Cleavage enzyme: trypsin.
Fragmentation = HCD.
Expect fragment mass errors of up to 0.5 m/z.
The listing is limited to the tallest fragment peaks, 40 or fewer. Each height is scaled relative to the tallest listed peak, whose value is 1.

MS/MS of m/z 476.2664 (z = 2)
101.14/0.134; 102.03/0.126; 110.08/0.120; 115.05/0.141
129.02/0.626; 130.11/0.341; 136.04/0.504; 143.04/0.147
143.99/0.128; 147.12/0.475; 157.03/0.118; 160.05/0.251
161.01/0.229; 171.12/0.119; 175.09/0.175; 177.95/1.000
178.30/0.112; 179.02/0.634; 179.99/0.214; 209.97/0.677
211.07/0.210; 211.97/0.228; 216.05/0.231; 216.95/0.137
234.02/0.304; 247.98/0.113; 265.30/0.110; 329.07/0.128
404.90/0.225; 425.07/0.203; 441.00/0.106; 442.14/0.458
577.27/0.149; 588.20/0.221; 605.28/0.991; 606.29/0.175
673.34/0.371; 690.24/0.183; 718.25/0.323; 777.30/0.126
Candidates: {"[+43.0058]-RELYLSK": "likely"}
Labelled peaks: {"b4": 605.28, "y1-H2O": 129.02, "Y immonium": 136.04, "y1": 147.12, "b3": 442.14, "b5": 718.25, "y2": 234.02, "y2-H2O": 216.05, "b4-NH3": 588.20, "b3-NH3": 425.07, "b4 13C": 606.29, "b2": 329.07}